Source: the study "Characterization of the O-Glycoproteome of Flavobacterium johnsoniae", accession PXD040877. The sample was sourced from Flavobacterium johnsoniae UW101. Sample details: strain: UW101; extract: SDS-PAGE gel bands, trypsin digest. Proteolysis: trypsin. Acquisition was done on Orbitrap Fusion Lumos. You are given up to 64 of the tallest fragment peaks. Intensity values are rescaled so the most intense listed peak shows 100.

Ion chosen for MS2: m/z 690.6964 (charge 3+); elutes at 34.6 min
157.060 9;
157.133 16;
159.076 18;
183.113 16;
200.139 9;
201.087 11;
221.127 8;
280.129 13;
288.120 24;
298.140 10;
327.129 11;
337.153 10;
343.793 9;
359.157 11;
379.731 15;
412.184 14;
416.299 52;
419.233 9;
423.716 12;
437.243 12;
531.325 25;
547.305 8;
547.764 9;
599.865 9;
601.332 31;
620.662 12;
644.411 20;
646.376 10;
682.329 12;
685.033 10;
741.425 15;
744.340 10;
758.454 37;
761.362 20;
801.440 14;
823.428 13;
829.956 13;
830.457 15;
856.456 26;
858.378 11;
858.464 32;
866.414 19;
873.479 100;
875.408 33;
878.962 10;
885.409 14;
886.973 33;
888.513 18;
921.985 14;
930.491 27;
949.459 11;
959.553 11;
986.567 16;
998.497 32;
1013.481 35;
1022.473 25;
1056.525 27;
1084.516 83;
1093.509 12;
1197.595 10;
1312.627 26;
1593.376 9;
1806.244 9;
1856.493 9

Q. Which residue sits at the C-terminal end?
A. Lysine [K].

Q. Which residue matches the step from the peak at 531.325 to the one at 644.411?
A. A residue mass of 113.084, that of leucine or isoleucine (L/I), matches the observed gap of 113.086.

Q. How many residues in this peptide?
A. Peptide length = 20 residues.

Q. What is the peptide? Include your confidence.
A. (-17.03)-QVSGGGGRPSFAIDNLDIRK
Probability correct: 99%

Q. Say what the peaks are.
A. y3 416.30 | y4 531.33 | y5 644.41 | y6 758.45 | y6^2+ 379.73 | y7 873.48 | y7^2+ 437.24 | y8 986.57 | y14^2+ 801.44 | y15^2+ 829.96 | y16^2+ 858.46 | y17^2+ 886.97 | y18^2+ 930.49 | y18^3+ 620.66 | b3 298.14 | b5 412.18 | b8 682.33 | b10 866.41 | b11 1013.48 | b12 1084.52 | b13 1197.60 | b14 1312.63 | y3-NH3^2+ 200.14 | y6-NH3 741.43 | y7-NH3 856.46 | y18-NH3^2+ 921.99 | b3-H2O 280.13 | b4-H2O 337.15 | b9-H2O 761.36 | a2 183.11 | a12 1056.53 | int. SFAI 419.23 | y15^2+ isotope 830.46
Further peaks fit a co-eluting peptide: AIFHETDALIANKVDTALK, charge 3, m/z 690.71; its peaks: y5 547.31 | y6 646.38 | b8 885.41 | y8 888.51 | y9 959.55 | b9 998.50